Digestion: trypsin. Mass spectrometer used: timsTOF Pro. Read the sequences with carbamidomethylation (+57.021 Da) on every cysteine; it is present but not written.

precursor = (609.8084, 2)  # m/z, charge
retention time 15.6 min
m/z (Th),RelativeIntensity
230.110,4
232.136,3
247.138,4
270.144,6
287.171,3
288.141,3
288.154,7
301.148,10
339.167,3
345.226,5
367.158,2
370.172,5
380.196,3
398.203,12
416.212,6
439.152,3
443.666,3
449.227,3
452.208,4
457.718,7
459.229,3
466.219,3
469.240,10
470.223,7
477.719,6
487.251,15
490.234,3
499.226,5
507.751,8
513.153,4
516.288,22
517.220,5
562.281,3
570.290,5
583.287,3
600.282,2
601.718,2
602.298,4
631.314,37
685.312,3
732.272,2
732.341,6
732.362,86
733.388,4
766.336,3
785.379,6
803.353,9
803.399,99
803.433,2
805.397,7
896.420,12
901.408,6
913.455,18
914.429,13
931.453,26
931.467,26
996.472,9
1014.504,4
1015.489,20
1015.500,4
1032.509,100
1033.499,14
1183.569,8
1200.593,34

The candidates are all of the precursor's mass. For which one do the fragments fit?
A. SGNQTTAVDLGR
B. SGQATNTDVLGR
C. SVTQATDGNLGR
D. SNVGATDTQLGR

Answer: C
Matched b and y fragment ions: 1 for A, 1 for B, 10 for C and 2 for D.

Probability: 0.99
Assigned peaks: b3-H2O at 270.144 | b3 at 288.154 | int(TQA) at 301.148 | y3 at 345.226 | b4-H2O at 398.203 | b4 at 416.212 | y9-NH3 2+ at 457.718 | b5-H2O at 469.240 | b5-NH3 at 470.223 | b5 at 487.251 | y10-H2O 2+ at 507.751 | y5 at 516.288 | b6-H2O at 570.290 | y6 at 631.314 | b7-H2O at 685.312 | y7 at 732.362 | y8-H2O at 785.379 | y8 at 803.399 | y9-H2O at 913.455 | y9-NH3 at 914.429 | y9 at 931.453 | y10-H2O at 1014.504 | y10-NH3 at 1015.489 | y10-H2O 13C at 1015.500 | y10 at 1032.509